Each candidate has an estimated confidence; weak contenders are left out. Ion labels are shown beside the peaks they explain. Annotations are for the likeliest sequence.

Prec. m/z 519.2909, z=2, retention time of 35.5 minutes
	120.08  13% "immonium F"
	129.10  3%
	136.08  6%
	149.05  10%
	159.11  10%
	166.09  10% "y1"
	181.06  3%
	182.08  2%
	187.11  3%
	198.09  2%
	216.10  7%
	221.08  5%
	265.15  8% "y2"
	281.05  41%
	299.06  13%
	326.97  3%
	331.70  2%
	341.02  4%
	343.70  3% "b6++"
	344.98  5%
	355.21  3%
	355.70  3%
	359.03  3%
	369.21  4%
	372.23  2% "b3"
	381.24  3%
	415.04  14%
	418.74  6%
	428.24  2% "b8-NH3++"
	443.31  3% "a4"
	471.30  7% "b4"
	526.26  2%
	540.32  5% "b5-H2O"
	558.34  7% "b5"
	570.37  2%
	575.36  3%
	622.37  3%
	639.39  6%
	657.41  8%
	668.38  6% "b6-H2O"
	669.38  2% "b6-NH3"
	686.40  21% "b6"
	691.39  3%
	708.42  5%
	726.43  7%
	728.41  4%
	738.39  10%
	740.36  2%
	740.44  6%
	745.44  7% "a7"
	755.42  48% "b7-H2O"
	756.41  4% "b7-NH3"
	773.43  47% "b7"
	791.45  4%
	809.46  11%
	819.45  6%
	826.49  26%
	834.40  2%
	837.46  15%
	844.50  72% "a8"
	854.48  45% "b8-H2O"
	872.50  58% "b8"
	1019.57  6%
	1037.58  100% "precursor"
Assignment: RKSVSQSVF [99%]
Formula: C45H76N14O14
Calculated monoisotopic mass: 1036.5665 Da
Share of listed intensity explained: 62%
Backbone bonds with an ion: 6 of 8
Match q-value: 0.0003
Source protein: Calmodulin-binding transcription activator 1 (CAMTA1, Q9Y6Y1)
Location: 14-22

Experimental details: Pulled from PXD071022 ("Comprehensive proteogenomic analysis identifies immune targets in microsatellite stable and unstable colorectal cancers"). The biological material was derived from Homo sapiens. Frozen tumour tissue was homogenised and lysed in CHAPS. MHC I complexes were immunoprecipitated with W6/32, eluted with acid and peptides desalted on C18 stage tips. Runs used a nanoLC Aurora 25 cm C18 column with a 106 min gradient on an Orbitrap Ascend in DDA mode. Experimental condition: material: primary tumor tissue (colon); clinical group: colorectal adenocarcinoma; extract: HLA class I peptides (W6/32 immunoprecipitation). No protease was used to prepare these peptides. Measurements were performed with Orbitrap Ascend as the instrument.